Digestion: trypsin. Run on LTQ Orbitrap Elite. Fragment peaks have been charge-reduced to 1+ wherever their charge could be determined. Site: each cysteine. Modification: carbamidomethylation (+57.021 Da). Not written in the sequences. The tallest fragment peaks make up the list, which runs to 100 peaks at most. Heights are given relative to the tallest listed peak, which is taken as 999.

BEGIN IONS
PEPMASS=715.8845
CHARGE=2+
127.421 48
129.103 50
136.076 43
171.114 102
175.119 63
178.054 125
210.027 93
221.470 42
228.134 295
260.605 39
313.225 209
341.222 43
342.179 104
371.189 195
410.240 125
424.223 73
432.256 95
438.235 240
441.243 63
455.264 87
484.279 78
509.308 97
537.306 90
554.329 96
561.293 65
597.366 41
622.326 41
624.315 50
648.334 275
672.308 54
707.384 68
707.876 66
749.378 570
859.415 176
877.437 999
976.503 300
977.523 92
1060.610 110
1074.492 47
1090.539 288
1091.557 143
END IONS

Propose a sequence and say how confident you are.
#1 IGGLNVQTSESGLR - 0.99

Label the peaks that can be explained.
171.11 is b2, 175.12 is y1, 228.13 is b3, 313.23 is a4, 341.22 is b4, 342.18 is internal NVQ, 432.26 is y4, 438.24 is b5-NH3, 455.26 is b5, 537.31 is b6-NH3, 554.33 is b6, 561.29 is y5, 622.33 is y12-NH3(2+), 648.33 is y6, 749.38 is y7, 859.42 is y8-H2O, 877.44 is y8, 976.50 is y9, 1090.54 is y10